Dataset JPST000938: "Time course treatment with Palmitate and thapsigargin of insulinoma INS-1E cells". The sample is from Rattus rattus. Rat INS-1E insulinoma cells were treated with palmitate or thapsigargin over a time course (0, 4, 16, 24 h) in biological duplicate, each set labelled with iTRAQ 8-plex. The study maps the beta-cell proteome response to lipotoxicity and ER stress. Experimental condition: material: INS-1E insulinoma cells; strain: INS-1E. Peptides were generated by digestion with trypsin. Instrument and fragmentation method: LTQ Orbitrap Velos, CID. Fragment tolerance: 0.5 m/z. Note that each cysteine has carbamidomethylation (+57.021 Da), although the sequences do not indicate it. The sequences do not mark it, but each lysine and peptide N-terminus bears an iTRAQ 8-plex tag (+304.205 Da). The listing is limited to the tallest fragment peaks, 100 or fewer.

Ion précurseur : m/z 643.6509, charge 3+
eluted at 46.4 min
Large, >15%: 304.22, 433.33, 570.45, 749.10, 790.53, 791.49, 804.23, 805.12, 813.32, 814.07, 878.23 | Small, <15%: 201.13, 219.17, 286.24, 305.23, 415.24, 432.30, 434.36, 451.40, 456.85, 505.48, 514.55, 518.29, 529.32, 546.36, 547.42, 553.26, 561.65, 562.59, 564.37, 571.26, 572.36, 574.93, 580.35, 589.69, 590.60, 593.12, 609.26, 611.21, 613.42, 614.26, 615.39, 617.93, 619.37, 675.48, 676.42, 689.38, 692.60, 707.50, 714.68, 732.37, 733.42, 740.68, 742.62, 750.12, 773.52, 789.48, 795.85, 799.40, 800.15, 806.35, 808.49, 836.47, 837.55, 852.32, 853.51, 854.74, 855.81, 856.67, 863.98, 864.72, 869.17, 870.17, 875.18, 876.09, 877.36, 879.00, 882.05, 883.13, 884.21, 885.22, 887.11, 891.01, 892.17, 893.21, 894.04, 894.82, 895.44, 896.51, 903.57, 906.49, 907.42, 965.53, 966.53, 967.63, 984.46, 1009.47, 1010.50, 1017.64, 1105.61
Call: QLEDLNYCREER (99%)
PTMs: only the fixed ones | Backbone bonds with an ion: 7 of 11
Peak identities: 304.22 = y2, 570.45 = y8(2+), 546.36 = b2, 675.48 = b3, 790.53 = b4, 903.57 = b5, 1017.64 = b6, 813.32 = b10(2+), 878.23 = b11(2+), 415.24 = y3-H2O, 732.37 = y5-NH3, 433.33 = b1 or y3, 749.10 = b9(2+) or y11(2+), 547.42 = b2 iso1, 676.42 = b3 iso1, 733.42 = y5-NH3 iso1, 791.49 = b4 iso1